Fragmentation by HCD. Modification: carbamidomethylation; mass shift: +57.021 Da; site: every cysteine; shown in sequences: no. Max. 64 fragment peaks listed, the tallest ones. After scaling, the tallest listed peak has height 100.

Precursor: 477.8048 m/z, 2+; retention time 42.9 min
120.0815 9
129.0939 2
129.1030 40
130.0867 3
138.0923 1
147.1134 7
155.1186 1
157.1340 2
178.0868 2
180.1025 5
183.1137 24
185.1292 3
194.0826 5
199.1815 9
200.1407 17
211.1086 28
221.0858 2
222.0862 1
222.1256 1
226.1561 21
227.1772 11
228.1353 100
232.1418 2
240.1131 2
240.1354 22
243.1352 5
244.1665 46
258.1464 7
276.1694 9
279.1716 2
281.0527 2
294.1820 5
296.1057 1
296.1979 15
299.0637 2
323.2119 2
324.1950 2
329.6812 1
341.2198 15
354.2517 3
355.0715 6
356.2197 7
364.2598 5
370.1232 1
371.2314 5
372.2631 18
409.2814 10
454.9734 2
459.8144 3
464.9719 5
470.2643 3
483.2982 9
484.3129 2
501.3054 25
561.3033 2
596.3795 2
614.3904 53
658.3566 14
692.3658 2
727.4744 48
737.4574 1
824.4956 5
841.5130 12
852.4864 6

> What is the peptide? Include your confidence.
LNILEKPK
How sure: confident, 99%

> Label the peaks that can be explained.
129.1030: y1-H2O; 130.0867: y1-NH3; 147.1134: y1; 199.1815: int IL-CO; 200.1407: a2; 211.1086: b2-NH3; 226.1561: y2-H2O; 227.1772: int IL; 228.1353: b2; 240.1354: int EK-H2O; 243.1352: int LE; 244.1665: y2; 258.1464: int EK; 323.2119: b3-H2O; 324.1950: b3-NH3; 341.2198: b3; 354.2517: y3-H2O; 356.2197: int ILE; 371.2314: int LEK; 372.2631: y3; 470.2643: int NILE; 483.2982: y4-H2O; 484.3129: int ILEK; 501.3054: y4; 596.3795: y5-H2O; 614.3904: y5; 727.4744: y6; 824.4956: y7-NH3; 841.5130: y7

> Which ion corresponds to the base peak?
That peak, m/z 228.1353, is b2: the first 2 residues (LN), charge 1+.

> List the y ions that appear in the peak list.
y1, y2, y3, y4, y5, y6 and y7.